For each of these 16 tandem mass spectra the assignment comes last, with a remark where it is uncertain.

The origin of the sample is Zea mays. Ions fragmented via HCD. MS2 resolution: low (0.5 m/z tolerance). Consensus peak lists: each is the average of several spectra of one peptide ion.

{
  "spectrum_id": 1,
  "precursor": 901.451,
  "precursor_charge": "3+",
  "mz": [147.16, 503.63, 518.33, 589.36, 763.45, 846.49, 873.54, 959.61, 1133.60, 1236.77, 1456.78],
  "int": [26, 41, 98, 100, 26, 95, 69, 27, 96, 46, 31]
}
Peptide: VHSPSSVTQTFVADLTVSDAAAGSAQR
Probability correct: 60%
Next best: none in contention
Marked peaks:
| m/z | ion |
|---|---|
| 518.33 | y5 |
| 589.36 | y6 |
| 846.49 | y9 |
| 1133.60 | y12 |
| 1456.78 | b14 |

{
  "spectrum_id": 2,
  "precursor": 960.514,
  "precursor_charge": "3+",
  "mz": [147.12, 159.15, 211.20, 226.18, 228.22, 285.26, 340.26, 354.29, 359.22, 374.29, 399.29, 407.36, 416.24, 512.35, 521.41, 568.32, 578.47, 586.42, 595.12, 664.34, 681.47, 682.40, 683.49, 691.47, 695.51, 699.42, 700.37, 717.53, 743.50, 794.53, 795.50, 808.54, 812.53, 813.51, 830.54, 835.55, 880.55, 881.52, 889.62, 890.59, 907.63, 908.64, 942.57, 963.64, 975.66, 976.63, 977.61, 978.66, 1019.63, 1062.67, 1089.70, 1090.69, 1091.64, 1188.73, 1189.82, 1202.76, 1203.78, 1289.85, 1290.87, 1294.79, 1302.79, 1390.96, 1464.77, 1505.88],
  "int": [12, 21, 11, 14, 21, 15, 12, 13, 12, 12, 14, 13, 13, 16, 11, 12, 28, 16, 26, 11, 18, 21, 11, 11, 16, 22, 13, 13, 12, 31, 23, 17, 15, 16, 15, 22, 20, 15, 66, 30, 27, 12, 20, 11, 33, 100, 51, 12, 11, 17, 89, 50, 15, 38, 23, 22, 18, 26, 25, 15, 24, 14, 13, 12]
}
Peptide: VPPQTSAIITNDGIGINPQQSAGNVFLK
Probability correct: 98%
Next best: none in contention
Chemical formula: C127H207N35O41
Matched intensity: 32%
Marked peaks:
| m/z | ion |
|---|---|
| 147.12 | y1 |
| 407.36 | y3 |
| 595.12 | y11²⁺ |
| 664.34 | b7-NH3 |
| 681.47 | b7 |
| 695.51 | b14-H2O²⁺ |
| 794.53 | b8 |
| 835.55 | y8 |
| 889.62 | b9-H2O |
| 890.59 | b9-H2O 13C |
| 907.63 | b9 |
| 908.64 | b9 13C |
| 963.64 | y9 |
| 1091.64 | y10 |
| 1188.73 | y11 |
| 1189.82 | y11 13C |
| 1294.79 | b13 |
| 1302.79 | y12 |
| 1390.96 | y27²⁺ |
| 1464.77 | b15 |

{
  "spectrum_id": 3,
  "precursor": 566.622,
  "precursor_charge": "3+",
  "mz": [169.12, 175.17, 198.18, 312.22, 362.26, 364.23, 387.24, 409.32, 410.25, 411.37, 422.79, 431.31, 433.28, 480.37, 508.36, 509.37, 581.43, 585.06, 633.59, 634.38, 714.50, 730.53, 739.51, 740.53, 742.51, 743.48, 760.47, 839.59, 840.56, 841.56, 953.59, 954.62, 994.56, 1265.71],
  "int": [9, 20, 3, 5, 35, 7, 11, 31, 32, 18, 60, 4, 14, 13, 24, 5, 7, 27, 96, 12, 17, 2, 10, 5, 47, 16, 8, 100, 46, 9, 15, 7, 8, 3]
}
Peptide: VDFAPGGTNPPHVHPR
Probability correct: 99%
Next best: none in contention
Chemical formula: C76H112N24O21
Matched intensity: 77%
Marked peaks:
| m/z | ion |
|---|---|
| 175.17 | y1 |
| 198.18 | b2-NH3 |
| 362.26 | b3 |
| 364.23 | b8-H2O²⁺ |
| 409.32 | y3 |
| 422.79 | y12³⁺ |
| 433.28 | b4 |
| 508.36 | y4 |
| 509.37 | y4 13C |
| 585.06 | y11²⁺ |
| 633.59 | y12²⁺ |
| 742.51 | y6 |
| 743.48 | y6 13C |
| 839.59 | y7 |
| 840.56 | y7 13C |
| 953.59 | y8 |
| 954.62 | y8 13C |
| 1265.71 | y12 |

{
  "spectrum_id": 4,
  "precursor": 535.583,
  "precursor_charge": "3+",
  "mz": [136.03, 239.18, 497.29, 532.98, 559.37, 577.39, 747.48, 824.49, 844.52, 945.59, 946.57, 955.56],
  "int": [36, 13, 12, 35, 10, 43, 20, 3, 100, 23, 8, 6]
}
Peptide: TYEEHTPAVEWSR
Probability correct: 90%
Next best: none in contention
Chemical formula: C71H101N19O24
Matched intensity: 89%
Marked peaks:
| m/z | ion |
|---|---|
| 136.03 | Y immonium |
| 532.98 | y9-H2O²⁺ |
| 559.37 | y4-H2O |
| 577.39 | y4 |
| 747.48 | y6 |
| 844.52 | y7 |
| 945.59 | y8 |
| 946.57 | y8 13C |

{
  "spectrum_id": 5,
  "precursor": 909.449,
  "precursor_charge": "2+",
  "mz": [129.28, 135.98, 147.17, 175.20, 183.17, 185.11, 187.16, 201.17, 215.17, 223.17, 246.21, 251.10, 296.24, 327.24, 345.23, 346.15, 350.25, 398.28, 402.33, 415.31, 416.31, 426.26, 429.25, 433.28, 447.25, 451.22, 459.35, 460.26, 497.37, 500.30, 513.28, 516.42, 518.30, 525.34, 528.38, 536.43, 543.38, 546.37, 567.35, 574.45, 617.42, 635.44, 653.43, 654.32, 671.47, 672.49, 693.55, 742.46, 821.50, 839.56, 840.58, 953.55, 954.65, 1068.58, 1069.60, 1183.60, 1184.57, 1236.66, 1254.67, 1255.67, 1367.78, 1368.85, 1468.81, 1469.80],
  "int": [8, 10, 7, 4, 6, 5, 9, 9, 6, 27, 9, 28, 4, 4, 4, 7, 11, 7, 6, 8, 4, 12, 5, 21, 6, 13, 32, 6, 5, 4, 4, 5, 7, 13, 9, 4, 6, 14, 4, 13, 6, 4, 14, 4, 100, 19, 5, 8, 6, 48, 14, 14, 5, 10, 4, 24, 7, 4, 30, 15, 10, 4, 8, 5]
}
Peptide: SYVTLADDNPAPN(deam)GGVVK
Probability correct: 99%
Next best: none in contention
Chemical formula: C79H124N20O29
Matched intensity: 77%
Marked peaks:
| m/z | ion |
|---|---|
| 135.98 | Y immonium |
| 147.17 | y1 |
| 223.17 | a2 |
| 246.21 | y2 |
| 251.10 | b2 |
| 327.24 | y3-H2O |
| 345.23 | y3 |
| 350.25 | b3 |
| 402.33 | y4 |
| 433.28 | b4-H2O |
| 451.22 | b4 |
| 459.35 | y5 |
| 460.26 | y5 13C |
| 536.43 | a5 |
| 546.37 | b5-H2O |
| 574.45 | y6 |
| 617.42 | b6-H2O |
| 635.44 | b6 |
| 653.43 | y7-H2O |
| 671.47 | y7 |
| 672.49 | y7 13C |
| 742.46 | y8 |
| 821.50 | y9-H2O |
| 839.56 | y9 |
| 840.58 | y9 13C |
| 953.55 | y10 |
| 954.65 | y10 13C |
| 1068.58 | y11 |
| 1069.60 | y11 13C |
| 1183.60 | y12 |
| 1184.57 | y12 13C |
| 1236.66 | y13-H2O |
| 1254.67 | y13 |
| 1255.67 | y13 13C |
| 1367.78 | y14 |
| 1368.85 | y14 13C |
| 1468.81 | y15 |
| 1469.80 | y15 13C |

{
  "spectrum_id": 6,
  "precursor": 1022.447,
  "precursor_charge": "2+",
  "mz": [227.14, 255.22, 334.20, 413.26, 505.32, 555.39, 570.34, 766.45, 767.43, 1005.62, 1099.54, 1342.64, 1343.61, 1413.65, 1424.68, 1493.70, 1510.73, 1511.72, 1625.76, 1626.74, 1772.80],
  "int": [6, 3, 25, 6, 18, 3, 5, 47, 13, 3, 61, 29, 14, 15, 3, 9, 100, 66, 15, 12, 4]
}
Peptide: SIAFDPANEWFC(cam)TGSADR
Probability correct: 90%
Next best: none in contention
Chemical formula: C89H126N24O30S
Matched intensity: 89%
Marked peaks:
| m/z | ion |
|---|---|
| 255.22 | b3-NH3 |
| 505.32 | y5 |
| 766.45 | y7 |
| 767.43 | y7 13C |
| 1099.54 | y9 |
| 1342.64 | y11 |
| 1343.61 | y11 13C |
| 1413.65 | y12 |
| 1493.70 | y13-NH3 |
| 1510.73 | y13 |
| 1511.72 | y13 13C |
| 1625.76 | y14 |
| 1626.74 | y14 13C |
| 1772.80 | y15 |

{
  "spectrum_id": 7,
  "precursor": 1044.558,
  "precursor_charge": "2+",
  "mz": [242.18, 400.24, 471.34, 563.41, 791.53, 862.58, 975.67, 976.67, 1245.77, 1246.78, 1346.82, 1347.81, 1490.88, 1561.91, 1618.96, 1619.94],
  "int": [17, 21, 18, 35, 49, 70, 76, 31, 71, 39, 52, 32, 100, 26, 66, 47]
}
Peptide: VAVAEGAGSTGNVLAVEQFIR
Probability correct: 90%
Next best: none in contention
Chemical formula: C91H150N26O30
Matched intensity: 95%
Marked peaks:
| m/z | ion |
|---|---|
| 242.18 | a3 |
| 563.41 | y4 |
| 791.53 | y6 |
| 862.58 | y7 |
| 975.67 | y8 |
| 976.67 | y8 13C |
| 1245.77 | y11 |
| 1246.78 | y11 13C |
| 1346.82 | y12 |
| 1347.81 | y12 13C |
| 1490.88 | y14 |
| 1561.91 | y15 |
| 1618.96 | y16 |
| 1619.94 | y16 13C |

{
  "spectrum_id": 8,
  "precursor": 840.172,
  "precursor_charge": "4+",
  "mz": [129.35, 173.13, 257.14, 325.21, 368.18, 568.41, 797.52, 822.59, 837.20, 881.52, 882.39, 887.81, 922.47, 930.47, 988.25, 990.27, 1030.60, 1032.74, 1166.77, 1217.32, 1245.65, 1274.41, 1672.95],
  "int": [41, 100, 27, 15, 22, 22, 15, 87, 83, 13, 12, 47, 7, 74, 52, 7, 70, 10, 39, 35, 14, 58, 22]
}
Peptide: TVLQQGAINTDELSSKPSQDSQPDHLNAHVK
Probability correct: 90%
Next best: none in contention
Chemical formula: C141H229N43O52
Matched intensity: 78%
Marked peaks:
| m/z | ion |
|---|---|
| 129.35 | y1-H2O |
| 173.13 | a2 |
| 568.41 | y5 |
| 837.20 | y15²⁺ |
| 881.52 | y24-H2O³⁺ |
| 887.81 | y24³⁺ |
| 930.47 | y26³⁺ |
| 988.25 | y18²⁺ |
| 990.27 | b19-H2O²⁺ |
| 1030.60 | y9 |
| 1166.77 | y21²⁺ |
| 1217.32 | y22²⁺ |
| 1245.65 | y11 |
| 1274.41 | y23²⁺ |
| 1672.95 | y15 |

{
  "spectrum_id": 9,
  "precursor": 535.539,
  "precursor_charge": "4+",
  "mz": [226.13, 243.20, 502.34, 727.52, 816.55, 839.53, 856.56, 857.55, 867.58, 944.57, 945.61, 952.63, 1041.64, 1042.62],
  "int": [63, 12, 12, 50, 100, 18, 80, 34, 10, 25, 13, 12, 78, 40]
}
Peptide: RPFLVNELEPQYLLHDR
Probability correct: 90%
Next best: none in contention
Chemical formula: C98H151N27O27
Matched intensity: 94%
Marked peaks:
| m/z | ion |
|---|---|
| 226.13 | a2 |
| 727.52 | b6 |
| 816.55 | y6 |
| 839.53 | b7-NH3 |
| 856.56 | b7 |
| 857.55 | b7 13C |
| 944.57 | y7 |
| 945.61 | y7 13C |
| 952.63 | b8-NH3 |
| 1041.64 | y8 |
| 1042.62 | y8 13C |

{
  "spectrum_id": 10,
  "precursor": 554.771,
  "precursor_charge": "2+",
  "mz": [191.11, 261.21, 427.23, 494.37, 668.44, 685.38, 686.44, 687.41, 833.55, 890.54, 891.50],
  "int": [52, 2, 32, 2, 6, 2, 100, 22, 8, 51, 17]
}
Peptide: SMGFPVDDLK
Probability correct: 90%
Next best: none in contention
Chemical formula: C49H77N11O16S
Matched intensity: 87%
Marked peaks:
| m/z | ion |
|---|---|
| 191.11 | a2 |
| 668.44 | y6-H2O |
| 686.44 | y6 |
| 687.41 | y6 13C |
| 833.55 | y7 |
| 890.54 | y8 |
| 891.50 | y8 13C |

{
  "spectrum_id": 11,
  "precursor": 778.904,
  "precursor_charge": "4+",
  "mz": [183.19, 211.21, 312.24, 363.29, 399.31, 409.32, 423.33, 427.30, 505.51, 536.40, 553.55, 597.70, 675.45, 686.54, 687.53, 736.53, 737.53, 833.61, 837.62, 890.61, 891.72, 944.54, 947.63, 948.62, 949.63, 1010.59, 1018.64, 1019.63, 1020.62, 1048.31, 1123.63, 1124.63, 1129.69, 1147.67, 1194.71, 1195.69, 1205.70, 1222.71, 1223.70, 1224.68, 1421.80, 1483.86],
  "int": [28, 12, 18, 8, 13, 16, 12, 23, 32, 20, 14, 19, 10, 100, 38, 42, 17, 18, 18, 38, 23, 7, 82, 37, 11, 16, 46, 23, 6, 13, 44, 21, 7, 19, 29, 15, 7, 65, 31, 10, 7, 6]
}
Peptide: RHEITVTGDNVPTPITSFEAGGFPSEILK
Probability correct: 99%
Next best: none in contention
Chemical formula: C139H218N36O45
Matched intensity: 77%
Marked peaks:
| m/z | ion |
|---|---|
| 423.33 | b3 |
| 505.51 | b9²⁺ |
| 536.40 | b4 |
| 553.55 | b10-H2O²⁺ |
| 686.54 | y6 |
| 687.53 | y6 13C |
| 736.53 | b6 |
| 737.53 | b6 13C |
| 833.61 | y7 |
| 837.62 | b7 |
| 890.61 | y8 |
| 891.72 | y8 13C |
| 947.63 | y9 |
| 948.62 | y9 13C |
| 1018.64 | y10 |
| 1019.63 | y10 13C |
| 1048.31 | b19²⁺ |
| 1123.63 | b10 |
| 1124.63 | b10 13C |
| 1147.67 | y11 |
| 1194.71 | a11 |
| 1222.71 | b11 |
| 1223.70 | b11 13C |
| 1483.86 | b28²⁺ |

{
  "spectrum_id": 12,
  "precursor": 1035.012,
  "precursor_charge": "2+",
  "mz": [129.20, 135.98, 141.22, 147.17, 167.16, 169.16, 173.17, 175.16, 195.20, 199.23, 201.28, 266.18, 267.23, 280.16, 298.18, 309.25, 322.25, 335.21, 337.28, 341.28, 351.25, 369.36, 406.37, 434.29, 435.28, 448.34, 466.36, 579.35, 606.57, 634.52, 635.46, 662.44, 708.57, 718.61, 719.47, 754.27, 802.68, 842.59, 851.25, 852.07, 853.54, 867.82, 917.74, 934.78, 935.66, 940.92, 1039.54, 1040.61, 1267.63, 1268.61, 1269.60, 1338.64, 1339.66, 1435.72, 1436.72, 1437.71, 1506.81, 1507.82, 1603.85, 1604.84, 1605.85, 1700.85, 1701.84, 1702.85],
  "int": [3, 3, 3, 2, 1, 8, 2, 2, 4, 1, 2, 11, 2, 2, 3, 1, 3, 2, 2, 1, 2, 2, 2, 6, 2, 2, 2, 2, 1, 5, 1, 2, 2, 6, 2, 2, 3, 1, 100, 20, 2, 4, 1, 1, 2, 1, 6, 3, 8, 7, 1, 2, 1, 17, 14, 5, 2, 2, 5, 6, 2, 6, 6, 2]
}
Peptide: SLPAPPAPAPMPAYEQEFR
Probability correct: 99%
Next best: none in contention
Chemical formula: C95H141N23O27S
Matched intensity: 65%
Marked peaks:
| m/z | ion |
|---|---|
| 135.98 | Y immonium |
| 173.17 | a2 |
| 175.16 | y1 |
| 201.28 | b2 |
| 298.18 | b3 |
| 322.25 | y2 |
| 351.25 | b4-H2O |
| 434.29 | y3-NH3 |
| 435.28 | y3-NH3 13C |
| 448.34 | b5-H2O |
| 466.36 | b5 |
| 579.35 | y4 |
| 718.61 | y12²⁺ |
| 851.25 | y15²⁺ |
| 1039.54 | y8 |
| 1040.61 | y8 13C |
| 1267.63 | y10 |
| 1268.61 | y10 13C |
| 1435.72 | y12 |
| 1436.72 | y12 13C |
| 1603.85 | y14 |
| 1604.84 | y14 13C |
| 1700.85 | y15 |
| 1701.84 | y15 13C |

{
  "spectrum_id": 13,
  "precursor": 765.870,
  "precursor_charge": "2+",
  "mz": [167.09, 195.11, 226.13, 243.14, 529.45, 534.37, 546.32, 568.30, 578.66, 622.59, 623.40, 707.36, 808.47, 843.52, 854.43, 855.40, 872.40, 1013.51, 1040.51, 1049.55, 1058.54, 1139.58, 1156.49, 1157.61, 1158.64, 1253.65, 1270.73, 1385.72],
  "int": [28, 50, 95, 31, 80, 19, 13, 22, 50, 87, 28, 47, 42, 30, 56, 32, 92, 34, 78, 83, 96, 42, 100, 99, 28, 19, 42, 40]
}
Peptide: TGEGHNQFWVLDK
Probability correct: 90%
Next best: none in contention
Chemical formula: C69H99N19O21
Matched intensity: 25%
Marked peaks:
| m/z | ion |
|---|---|
| 529.45 | b9²⁺ |
| 568.30 | a6 |
| 622.59 | y10²⁺ |
| 1049.55 | y8 |
| 1156.49 | b10 |

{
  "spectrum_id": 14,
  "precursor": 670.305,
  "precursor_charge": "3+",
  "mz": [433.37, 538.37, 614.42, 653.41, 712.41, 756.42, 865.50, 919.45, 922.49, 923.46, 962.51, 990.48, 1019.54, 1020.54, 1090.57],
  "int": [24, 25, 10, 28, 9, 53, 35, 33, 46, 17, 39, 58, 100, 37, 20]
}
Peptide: RNPGDDTYAPGPDDTVYR
Probability correct: 90%
Next best: none in contention
Chemical formula: C85H125N25O32
Matched intensity: 89%
Marked peaks:
| m/z | ion |
|---|---|
| 433.37 | y7²⁺ |
| 538.37 | y4 |
| 653.41 | y5 |
| 756.42 | b7 |
| 865.50 | y7 |
| 919.45 | b8 |
| 922.49 | y8 |
| 923.46 | y8 13C |
| 990.48 | b9 |
| 1019.54 | y9 |
| 1020.54 | y9 13C |
| 1090.57 | y10 |

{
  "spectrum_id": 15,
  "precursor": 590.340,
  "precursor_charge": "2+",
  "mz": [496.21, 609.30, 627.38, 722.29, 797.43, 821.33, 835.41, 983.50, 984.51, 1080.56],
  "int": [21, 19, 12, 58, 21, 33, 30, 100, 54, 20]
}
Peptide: VPEGGGGPAVLVK
Probability correct: 90%
Next best: none in contention
Chemical formula: C53H90N14O16
Matched intensity: 83%
Marked peaks:
| m/z | ion |
|---|---|
| 609.30 | y6-NH3 |
| 722.29 | b9 |
| 797.43 | y9 |
| 821.33 | b10 |
| 983.50 | y11 |
| 984.51 | y11 13C |
| 1080.56 | y12 |

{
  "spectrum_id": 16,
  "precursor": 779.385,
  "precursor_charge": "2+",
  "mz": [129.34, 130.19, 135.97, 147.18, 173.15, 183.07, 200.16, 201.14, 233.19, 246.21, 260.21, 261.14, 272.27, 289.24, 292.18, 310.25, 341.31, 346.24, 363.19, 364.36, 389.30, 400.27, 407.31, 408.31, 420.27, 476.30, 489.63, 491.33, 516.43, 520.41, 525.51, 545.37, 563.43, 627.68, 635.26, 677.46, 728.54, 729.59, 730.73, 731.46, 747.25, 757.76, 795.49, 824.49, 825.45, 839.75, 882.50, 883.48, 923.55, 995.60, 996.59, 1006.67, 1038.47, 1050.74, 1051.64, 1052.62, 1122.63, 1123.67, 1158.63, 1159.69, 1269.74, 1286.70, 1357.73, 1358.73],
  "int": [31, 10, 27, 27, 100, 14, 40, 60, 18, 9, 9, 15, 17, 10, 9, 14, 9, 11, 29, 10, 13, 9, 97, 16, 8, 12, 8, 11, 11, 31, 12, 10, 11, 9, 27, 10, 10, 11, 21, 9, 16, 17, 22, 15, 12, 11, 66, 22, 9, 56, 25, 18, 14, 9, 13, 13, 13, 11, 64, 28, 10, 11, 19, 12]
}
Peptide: SIAQYLSC(cam)DLPYK
Probability correct: 99%
Next best: none in contention
Chemical formula: C70H108N16O22S
Matched intensity: 58%
Marked peaks:
| m/z | ion |
|---|---|
| 147.18 | y1 |
| 173.15 | a2 |
| 201.14 | b2 |
| 272.27 | b3 |
| 292.18 | y2-H2O |
| 310.25 | y2 |
| 389.30 | y3-H2O |
| 400.27 | b4 |
| 407.31 | y3 |
| 408.31 | y3 13C |
| 520.41 | y4 |
| 545.37 | b5-H2O |
| 563.43 | b5 |
| 795.49 | y6 |
| 882.50 | y7 |
| 883.48 | y7 13C |
| 923.55 | b8 |
| 995.60 | y8 |
| 996.59 | y8 13C |
| 1038.47 | b9 |
| 1158.63 | y9 |
| 1159.69 | y9 13C |
| 1286.70 | y10 |
| 1357.73 | y11 |
| 1358.73 | y11 13C |